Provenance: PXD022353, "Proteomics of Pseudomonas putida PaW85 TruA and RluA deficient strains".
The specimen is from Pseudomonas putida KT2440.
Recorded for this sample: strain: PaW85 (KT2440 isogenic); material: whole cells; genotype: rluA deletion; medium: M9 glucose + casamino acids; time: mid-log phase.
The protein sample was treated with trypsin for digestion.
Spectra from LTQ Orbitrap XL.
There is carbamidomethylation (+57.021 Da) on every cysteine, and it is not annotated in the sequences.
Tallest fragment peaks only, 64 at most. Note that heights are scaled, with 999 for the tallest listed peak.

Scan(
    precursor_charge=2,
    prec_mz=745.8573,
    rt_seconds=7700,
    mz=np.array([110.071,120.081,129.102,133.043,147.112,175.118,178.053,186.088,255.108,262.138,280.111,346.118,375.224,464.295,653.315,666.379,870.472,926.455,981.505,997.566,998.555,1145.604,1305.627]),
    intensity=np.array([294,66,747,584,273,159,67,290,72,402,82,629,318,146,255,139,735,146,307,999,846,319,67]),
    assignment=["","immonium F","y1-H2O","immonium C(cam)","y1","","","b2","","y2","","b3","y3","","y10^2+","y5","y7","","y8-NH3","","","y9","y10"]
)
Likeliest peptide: ANCFQGFYKLDK
How sure: 99%
PTMs: only the fixed ones; Precursor mass error: -1.6 ppm; Bond coverage: 7 of 11; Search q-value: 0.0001; Protein match: ADP-ribose pyrophosphatase (nudF, Q88DA8); Taxon: Pseudomonas putida; Neutral mass: 1489.700 Da; Residues the ladder does not order: A1-N2, F4-Q5, G6-F7, Y8-K9